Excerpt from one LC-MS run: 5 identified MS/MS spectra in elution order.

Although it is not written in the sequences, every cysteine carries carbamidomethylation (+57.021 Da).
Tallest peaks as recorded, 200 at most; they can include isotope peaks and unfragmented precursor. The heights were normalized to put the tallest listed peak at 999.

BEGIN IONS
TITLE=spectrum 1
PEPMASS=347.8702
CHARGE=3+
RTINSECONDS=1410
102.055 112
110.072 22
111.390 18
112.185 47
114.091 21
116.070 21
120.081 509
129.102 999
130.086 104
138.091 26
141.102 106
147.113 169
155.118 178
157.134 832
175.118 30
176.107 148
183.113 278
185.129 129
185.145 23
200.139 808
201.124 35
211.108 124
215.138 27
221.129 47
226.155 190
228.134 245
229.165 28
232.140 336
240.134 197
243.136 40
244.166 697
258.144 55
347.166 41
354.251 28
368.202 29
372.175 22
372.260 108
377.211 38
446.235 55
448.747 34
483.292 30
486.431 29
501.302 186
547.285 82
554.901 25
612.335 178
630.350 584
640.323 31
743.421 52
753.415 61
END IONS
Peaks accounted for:
147.113 → y1+ +K
244.166 → y2+ +P
372.260 → y3+ +K
501.302 → y4+ +E
630.350 → y5+ +E
743.421 → y6+ +I
185.129 → b2+ +AL
129.102 → y1-H2O+
130.086 → y1-NH3+
226.155 → y2-H2O+
354.251 → y3-H2O+
483.292 → y4-H2O+
612.335 → y5-H2O+
157.134 → a2+
372.175 → int IEE
102.055 → imm. E
Suggested sequence: ALNIEEKPK, probability 0.99
PTMs: none
Calculated mass: 1040.5866 Da
Precursor error: +2.1 ppm
Source protein: Glucose-1-phosphate thymidylyltransferase (rfbA, S6A2J2)
Precursor neutral mass: 1040.589 Da

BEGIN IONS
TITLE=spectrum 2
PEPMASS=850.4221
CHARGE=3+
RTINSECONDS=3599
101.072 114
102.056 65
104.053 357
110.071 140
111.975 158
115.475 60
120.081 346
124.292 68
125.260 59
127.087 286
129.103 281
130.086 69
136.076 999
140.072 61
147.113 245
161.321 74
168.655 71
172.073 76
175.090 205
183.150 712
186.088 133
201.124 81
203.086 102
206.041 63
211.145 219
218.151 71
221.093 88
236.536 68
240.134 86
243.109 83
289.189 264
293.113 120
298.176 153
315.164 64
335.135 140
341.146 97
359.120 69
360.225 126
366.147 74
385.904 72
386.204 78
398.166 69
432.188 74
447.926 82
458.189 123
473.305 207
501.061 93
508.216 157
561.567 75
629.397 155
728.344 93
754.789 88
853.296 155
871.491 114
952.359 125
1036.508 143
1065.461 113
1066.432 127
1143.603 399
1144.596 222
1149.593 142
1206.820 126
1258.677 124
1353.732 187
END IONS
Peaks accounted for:
147.113 → y1+ +K
218.151 → y2+ +A
289.189 → y3+ +A
360.225 → y4+ +A
473.305 → y5+ +L
629.397 → y7+ +GV
871.491 → y9+ +NQ
1143.603 → y13+
1353.732 → y15+ +PI
203.086 → b2+ +AM
366.147 → b3+ +Y
853.296 → b8+
952.359 → b9+ +V
1065.461 → b10+ +I
129.103 → y1-H2O+
130.086 → y1-NH3+
201.124 → y2-NH3+
175.090 → a2+
183.150 → int PI-CO
186.088 → int AN
211.145 → int PI
243.109 → int NQ
293.113 → int YE
298.176 → int PIS
315.164 → int ISGG
359.120 → int DGAD
101.072 → imm. Q
102.056 → imm. E
104.053 → imm. M
136.076 → imm. Y
1144.596 → y13+ isotope
Suggested sequence: AMYEDGADVIMPISGGANQGVLAAAK, probability 0.99
PTMs: none
Calculated mass: 2548.2302 Da
Precursor error: +5.6 ppm
Source protein: Lipoprotein (TPE_1058, S6A8B8)
Precursor neutral mass: 2548.244 Da

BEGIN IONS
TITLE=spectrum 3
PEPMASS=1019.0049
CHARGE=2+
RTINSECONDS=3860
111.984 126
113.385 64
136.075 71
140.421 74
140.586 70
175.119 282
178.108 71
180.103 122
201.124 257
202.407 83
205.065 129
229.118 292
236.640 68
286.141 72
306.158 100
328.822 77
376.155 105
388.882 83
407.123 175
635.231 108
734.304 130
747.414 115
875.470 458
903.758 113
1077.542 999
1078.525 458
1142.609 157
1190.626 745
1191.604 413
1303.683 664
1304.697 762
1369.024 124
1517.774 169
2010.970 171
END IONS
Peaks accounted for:
175.119 → y1+ +R
306.158 → y2+ +M
747.414 → y6+
875.470 → y7+ +Q
1077.542 → y9+ +SD
1190.626 → y10+ +I
1303.683 → y11+ +L
1517.774 → y13+ +DV
229.118 → b2+ +DL
376.155 → b3+ +M[Oxidation]
635.231 → b6+ +GSD
734.304 → b7+ +V
201.124 → a2+
205.065 → int M[Oxidation]G
407.123 → int M[Oxidation]GSD
1304.697 → y11+ isotope
Suggested sequence: DLM[Oxidation]GSDVLISDQSLQIMR, probability 0.99
PTMs: oxidation on M3
Calculated mass: 2035.9918 Da
Precursor error: +1.7 ppm
Source protein: Adenylate/guanylate cyclase catalytic (TPE_0017, S5ZR62)
Precursor neutral mass: 2035.995 Da

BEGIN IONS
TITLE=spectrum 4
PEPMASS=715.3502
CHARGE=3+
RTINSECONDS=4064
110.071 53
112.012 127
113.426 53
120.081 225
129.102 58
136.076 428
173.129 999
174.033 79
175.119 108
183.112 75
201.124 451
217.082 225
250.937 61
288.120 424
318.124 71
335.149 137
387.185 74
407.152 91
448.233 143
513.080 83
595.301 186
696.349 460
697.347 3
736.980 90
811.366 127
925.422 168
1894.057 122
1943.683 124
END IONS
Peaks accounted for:
175.119 → y1+ +R
335.149 → y2+ +C
448.233 → y3+ +I
595.301 → y4+ +F
696.349 → y5+ +T
811.366 → y6+ +D
925.422 → y7+ +N
201.124 → b2+ +SI
318.124 → y2-NH3+
183.112 → b2-H2O+
173.129 → a2+
217.082 → int SE
288.120 → int SEA
387.185 → int SEAV
120.081 → imm. F
136.076 → imm. Y
697.347 → y5+ isotope
Suggested sequence: SIISEAVYENLNDTFICR, probability 0.90
PTMs: only the fixed ones
Calculated mass: 2143.0256 Da
Precursor error: +1.5 ppm
Source protein: Adenylate/guanylate cyclase catalytic (TPE_0561, S5ZKH3)
Precursor neutral mass: 2143.029 Da

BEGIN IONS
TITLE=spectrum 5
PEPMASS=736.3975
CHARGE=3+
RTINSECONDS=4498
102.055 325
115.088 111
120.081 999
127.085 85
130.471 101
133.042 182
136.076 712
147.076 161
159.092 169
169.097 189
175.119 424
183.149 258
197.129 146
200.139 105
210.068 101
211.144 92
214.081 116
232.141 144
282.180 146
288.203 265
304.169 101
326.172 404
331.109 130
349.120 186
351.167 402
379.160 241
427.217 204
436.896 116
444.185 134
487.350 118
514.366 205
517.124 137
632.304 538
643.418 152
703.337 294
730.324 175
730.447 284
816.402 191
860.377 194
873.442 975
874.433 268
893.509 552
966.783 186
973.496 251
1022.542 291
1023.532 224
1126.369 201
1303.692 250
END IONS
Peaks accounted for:
175.119 → y1+ +R
288.203 → y2+ +L
514.366 → y4+ +IL
643.418 → y5+ +E
730.447 → y6+ +S
893.509 → y7+ +Y
1022.542 → y8+ +E
379.160 → b4+
214.081 → b3-H2O+
147.076 → a2+
351.167 → a4+
282.180 → int PAL
326.172 → int PID
427.217 → int PIDT
102.055 → imm. E
120.081 → imm. F
136.076 → imm. Y
Suggested sequence: SSGFVPIDTPALEYSEILLR, probability 0.90
PTMs: none
Calculated mass: 2206.1522 Da
Precursor error: +8.4 ppm
Source protein: Histidine--tRNA ligase (hisS, S5ZN09)
Precursor neutral mass: 2206.171 Da

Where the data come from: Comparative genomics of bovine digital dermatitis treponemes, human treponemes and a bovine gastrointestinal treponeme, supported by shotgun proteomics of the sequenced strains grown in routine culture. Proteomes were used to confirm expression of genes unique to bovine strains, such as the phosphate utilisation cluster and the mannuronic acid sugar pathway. Cell pellets lysed in SDS/DTT with heating and sonication, FASP digestion with trypsin, desalted; nanoLC on a 50 cm C18 column with a 90 min gradient; Q Exactive data-dependent top-10 HCD. Recorded for this sample: organism: Treponema pedis; material: cell pellet. The protein sample was treated with trypsin for digestion. The instrument was Q Exactive.